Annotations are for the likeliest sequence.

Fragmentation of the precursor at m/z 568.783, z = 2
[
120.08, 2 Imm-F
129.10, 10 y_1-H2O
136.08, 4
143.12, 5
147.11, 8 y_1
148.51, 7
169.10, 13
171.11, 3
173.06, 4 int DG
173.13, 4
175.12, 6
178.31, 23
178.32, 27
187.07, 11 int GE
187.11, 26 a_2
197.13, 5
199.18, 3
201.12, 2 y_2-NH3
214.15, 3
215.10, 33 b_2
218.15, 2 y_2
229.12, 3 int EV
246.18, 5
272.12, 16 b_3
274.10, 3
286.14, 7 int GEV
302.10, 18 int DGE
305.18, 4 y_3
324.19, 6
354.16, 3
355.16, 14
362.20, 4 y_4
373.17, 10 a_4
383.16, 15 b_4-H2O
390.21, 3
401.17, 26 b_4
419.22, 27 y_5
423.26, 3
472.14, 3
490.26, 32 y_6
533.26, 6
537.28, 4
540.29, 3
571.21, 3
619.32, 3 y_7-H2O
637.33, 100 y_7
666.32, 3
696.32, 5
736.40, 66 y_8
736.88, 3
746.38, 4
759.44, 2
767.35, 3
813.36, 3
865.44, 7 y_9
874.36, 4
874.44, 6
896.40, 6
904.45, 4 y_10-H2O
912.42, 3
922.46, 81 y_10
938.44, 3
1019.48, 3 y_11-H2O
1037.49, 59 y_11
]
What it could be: {"VDGEVFAGGSAK": "almost certain, 99%"}
Modified residues: none
Intensity explained: 74%
Order taken from the database: none
Probably mixed in: QLEAYGDDVK [z=2] - y_2 246.18, y_5 533.26, y_6 696.32, y_7 767.35, y_8 896.40

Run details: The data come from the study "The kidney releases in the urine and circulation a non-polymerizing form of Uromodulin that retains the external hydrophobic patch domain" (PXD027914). Experimental condition: organism: Homo sapiens; method: Orbitrap Fusion Lumos, trypsin digest, EThcD. Cleavage enzyme: trypsin. MS2 fragmentation method: HCD.